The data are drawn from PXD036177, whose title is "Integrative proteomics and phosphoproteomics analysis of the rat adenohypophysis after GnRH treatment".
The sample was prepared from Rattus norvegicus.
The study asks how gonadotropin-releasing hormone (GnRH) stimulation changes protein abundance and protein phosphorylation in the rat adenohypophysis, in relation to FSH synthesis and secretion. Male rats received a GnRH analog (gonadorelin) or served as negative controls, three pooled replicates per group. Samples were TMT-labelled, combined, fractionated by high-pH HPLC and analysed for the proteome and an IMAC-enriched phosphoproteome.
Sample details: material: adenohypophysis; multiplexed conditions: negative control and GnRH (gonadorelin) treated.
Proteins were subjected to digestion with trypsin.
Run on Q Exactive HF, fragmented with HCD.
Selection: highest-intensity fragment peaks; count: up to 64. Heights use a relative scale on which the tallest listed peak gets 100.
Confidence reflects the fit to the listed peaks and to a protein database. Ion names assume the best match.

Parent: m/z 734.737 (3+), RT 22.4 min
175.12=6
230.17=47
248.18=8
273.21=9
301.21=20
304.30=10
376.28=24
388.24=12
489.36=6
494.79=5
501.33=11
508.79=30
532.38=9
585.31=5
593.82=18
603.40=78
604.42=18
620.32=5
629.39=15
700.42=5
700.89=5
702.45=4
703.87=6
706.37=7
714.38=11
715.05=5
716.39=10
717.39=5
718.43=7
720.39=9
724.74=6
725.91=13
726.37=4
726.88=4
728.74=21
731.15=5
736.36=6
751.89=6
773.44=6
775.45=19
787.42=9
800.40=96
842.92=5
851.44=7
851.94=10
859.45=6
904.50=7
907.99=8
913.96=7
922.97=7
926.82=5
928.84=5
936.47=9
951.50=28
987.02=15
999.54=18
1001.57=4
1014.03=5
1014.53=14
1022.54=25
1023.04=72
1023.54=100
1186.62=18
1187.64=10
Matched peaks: 376.28 -> y1 +K(tmt), 489.36 -> y2 +L, 603.40 -> y4 +GG, 718.43 -> y5 +D, 775.45 -> y6 +G, 904.50 -> y7 +E, 1186.62 -> y10 +PGQ, 593.82 -> y10²⁺, 787.42 -> y14²⁺, 851.44 -> y15²⁺ +Q, 907.99 -> y16²⁺ +L, 951.50 -> y17²⁺ +S, 301.21 -> b1 +(tmt)-A, 388.24 -> b2 +S, 501.33 -> b3 +L, 629.39 -> b4 +Q, 773.44 -> b6 +SG, 508.79 -> b8²⁺ +SR, 714.38 -> b12²⁺, 800.40 -> b14²⁺ +GD, 913.96 -> b17²⁺ +GGL, 700.42 -> y5-H2O, 1014.53 -> y8-H2O, 585.31 -> y10-NH3²⁺, 706.37 -> y12-H2O²⁺, 842.92 -> y15-NH3²⁺, 999.54 -> b8-NH3, 273.21 -> a1, 728.74 -> precursor-H2O³⁺, 230.17 -> tag ion, 851.94 -> y15²⁺ 13C
Best match: (tmt)-ASLQSGSRPGQEGDGGLK(tmt), probability 99%
Chemical formula: C86[13C]8H158N26[15N]2O32; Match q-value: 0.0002; Observed mass: 2201.189 Da; Residues the ladder does not order: S5-G6, S7-R8, P9-Q11